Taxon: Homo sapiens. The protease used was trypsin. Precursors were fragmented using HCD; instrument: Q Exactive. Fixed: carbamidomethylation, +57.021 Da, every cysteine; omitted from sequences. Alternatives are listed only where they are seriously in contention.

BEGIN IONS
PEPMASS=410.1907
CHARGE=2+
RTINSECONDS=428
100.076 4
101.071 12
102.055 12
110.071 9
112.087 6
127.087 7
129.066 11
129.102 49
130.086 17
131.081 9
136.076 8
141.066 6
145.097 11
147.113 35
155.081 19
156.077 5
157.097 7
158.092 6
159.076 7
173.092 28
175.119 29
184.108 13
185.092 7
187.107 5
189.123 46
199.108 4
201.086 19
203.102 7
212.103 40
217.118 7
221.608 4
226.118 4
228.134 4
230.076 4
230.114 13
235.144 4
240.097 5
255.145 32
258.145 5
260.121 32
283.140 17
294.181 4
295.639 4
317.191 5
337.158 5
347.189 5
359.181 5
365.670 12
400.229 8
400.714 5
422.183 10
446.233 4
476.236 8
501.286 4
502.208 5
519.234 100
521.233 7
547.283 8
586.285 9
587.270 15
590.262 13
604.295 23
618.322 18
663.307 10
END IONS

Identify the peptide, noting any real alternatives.
AGTAPSCR 90%

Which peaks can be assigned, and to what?
a2 (101.071), imm(R-17) (112.087), b2 (129.066), y1-17 (158.092), y1 (175.119), b3-18 (212.103), b3 (230.114), y4^2 (260.121), b4-18 (283.140), y5^2 (295.639), y6-18^2 (337.158), y7-18^2 (365.670), y3 (422.183), y4-17 (502.208), y4 (519.234)

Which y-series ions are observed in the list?
y1, y3, y4 and y5.

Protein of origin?
Coronin-7 (CORO7, P57737), residues 28 to 35.

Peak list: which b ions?
b2 and b3.